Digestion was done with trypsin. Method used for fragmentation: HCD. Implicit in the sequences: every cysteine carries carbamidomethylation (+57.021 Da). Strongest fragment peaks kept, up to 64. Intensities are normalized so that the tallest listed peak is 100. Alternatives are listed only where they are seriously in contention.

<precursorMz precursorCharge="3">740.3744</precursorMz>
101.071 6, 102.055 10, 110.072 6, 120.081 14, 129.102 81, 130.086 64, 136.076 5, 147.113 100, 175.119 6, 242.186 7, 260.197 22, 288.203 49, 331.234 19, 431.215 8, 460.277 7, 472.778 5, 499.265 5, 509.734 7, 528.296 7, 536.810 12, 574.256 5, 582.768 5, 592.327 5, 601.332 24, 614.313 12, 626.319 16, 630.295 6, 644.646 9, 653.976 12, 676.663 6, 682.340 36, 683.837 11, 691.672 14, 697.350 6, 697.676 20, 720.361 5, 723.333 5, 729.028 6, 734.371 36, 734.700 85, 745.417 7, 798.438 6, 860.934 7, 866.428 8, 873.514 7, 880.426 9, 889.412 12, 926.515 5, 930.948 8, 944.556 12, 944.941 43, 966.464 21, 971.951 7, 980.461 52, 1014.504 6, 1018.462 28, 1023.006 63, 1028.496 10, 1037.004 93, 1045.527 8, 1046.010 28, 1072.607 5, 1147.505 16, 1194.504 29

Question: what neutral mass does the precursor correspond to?
First m/z − 1.00728, then × 3: 2218.101 Da.

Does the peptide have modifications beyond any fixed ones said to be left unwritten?
No, none.

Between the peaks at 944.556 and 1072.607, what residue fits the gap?
The residue matching the gap of 128.051 is glutamine (Q), residue mass 128.059.

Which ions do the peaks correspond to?
147.113  y1
260.197  y2
331.234  y3
460.277  y4
745.417  y6
873.514  y7
944.556  y8
472.778  y8++
1072.607  y9
536.810  y9++
601.332  y10++
860.934  y14++
626.319  y15+++
499.265  b4
889.412  b7
1018.462  b8
509.734  b8++
1147.505  b9
574.256  b9++
880.426  b14++
944.941  b15++
980.461  b16++
1037.004  b17++
129.102  y1-H2O
130.086  y1-NH3
242.186  y2-H2O
528.296  y9-NH3++
592.327  y10-H2O++
971.951  b16-NH3++
1028.496  b17-NH3++
734.371  precursor-H2O+++
734.700  precursor-NH3+++
101.071  immonium Q
102.055  immonium E
120.081  immonium F

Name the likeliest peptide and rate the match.
* LNDRNEFEEQAKREEALK	0.99